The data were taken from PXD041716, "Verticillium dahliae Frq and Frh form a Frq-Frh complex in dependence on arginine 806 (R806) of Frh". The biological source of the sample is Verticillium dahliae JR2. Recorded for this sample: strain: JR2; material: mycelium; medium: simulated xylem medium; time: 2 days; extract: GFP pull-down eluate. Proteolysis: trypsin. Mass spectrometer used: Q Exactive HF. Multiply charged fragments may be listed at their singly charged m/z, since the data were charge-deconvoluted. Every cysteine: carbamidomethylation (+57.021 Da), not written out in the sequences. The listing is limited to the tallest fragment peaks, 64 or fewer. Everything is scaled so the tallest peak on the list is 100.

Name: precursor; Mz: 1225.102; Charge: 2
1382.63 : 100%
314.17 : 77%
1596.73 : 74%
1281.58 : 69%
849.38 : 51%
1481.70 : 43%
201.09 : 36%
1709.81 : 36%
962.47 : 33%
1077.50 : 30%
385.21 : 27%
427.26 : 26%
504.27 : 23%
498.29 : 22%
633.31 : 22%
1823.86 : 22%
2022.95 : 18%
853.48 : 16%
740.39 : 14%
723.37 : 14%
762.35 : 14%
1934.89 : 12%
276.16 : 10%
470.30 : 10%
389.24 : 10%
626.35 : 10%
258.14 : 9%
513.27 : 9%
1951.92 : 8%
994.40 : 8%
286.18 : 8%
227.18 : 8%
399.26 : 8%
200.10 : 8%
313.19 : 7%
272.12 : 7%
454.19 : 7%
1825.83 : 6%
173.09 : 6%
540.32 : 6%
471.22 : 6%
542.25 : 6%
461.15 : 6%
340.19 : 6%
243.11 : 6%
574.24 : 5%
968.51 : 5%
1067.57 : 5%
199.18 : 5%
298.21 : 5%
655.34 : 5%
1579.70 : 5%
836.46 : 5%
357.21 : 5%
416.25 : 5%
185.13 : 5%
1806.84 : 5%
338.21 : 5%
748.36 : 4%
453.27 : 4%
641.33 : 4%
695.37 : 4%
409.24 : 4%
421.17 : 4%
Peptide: AEILAQNLDVTGFDISEEDIEK (confident)
PTMs: none
Formula: C106H169N25O41
Theoretical neutral mass: 2448.1908 Da
Cleavages seen: 18 of 21
Residues the ladder does not order: A1-E2, G12-F13, E21-K22
Fragment ions: 276.16 -> y2 | 389.24 -> y3 | 504.27 -> y4 | 633.31 -> y5 | 762.35 -> y6 | 849.38 -> y7 | 962.47 -> y8 | 1077.50 -> y9 | 1281.58 -> y11 | 1382.63 -> y12 | 1481.70 -> y13 | 1596.73 -> y14 | 1709.81 -> y15 | 1823.86 -> y16 | 1951.92 -> y17 | 2022.95 -> y18 | 201.09 -> b2 | 314.17 -> b3 | 427.26 -> b4 | 498.29 -> b5 | 626.35 -> b6 | 740.39 -> b7 | 853.48 -> b8 | 968.51 -> b9 | 1067.57 -> b10 | 258.14 -> y2-18 | 1579.70 -> y14-17 | 1806.84 -> y16-17 | 1934.89 -> y17-17 | 409.24 -> b4-18 | 723.37 -> b7-17 | 173.09 -> a2 | 286.18 -> a3 | 470.30 -> a5 | 185.13 -> int LA | 199.18 -> int IL-28 | 200.10 -> int AQ | 227.18 -> int IL | 243.11 -> int QN | 298.21 -> int ILA | 313.19 -> int LAQ | 421.17 -> int TGFD | 461.15 -> int SEED | 471.22 -> int QNLD